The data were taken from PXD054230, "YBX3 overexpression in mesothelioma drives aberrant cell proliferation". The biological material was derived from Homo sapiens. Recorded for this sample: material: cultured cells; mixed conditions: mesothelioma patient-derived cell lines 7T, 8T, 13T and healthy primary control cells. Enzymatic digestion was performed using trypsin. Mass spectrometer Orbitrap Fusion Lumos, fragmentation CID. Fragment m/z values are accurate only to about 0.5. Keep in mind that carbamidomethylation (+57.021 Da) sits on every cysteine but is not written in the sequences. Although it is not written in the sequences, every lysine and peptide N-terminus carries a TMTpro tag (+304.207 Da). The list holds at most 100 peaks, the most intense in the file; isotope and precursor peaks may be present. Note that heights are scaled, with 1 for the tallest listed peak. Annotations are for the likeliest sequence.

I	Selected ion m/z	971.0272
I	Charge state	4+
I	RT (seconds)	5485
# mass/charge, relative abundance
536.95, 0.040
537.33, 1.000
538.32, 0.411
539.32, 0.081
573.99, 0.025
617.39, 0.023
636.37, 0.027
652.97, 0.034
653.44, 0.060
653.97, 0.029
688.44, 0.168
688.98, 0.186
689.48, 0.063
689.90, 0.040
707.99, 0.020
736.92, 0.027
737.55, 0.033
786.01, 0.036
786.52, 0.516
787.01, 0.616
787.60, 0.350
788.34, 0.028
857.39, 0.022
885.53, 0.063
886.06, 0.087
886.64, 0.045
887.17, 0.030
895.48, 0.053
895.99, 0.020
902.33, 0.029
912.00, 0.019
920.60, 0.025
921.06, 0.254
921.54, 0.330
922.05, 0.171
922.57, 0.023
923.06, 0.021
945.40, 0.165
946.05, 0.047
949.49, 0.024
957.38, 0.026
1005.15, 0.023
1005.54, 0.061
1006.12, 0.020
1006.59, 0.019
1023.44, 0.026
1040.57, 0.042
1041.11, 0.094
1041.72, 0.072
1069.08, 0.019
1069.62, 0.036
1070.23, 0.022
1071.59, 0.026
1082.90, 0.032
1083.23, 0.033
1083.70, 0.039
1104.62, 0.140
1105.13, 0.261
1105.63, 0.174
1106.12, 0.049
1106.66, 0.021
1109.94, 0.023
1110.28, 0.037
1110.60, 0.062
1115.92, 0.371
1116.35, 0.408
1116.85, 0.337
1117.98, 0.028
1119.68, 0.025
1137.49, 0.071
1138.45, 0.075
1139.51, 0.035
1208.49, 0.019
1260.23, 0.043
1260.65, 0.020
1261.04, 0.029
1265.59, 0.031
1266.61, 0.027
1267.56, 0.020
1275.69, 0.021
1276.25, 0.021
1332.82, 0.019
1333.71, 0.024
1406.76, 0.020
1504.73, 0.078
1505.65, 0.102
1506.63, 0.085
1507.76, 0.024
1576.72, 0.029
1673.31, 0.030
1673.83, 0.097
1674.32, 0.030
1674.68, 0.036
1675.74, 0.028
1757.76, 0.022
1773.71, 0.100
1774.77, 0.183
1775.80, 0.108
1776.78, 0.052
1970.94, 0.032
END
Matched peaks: 537.33 (y5) | 636.37 (y6) | 1576.72 (y14) | 1673.83 (y15) | 737.55 (b1) | 688.44 (b9^2+) | 786.52 (b11^2+) | 921.54 (b14^2+) | 1005.15 (b16^2+) | 1041.11 (b17^2+) | 1105.13 (b19^2+) | 538.32 (y5 iso1)
Ranked matches:
* KPAAGLSAAPVPTAPAAGAPLMDFGN[+0.9840]DFVPPAPR, low, 50%
Measured neutral mass: 3880.080 Da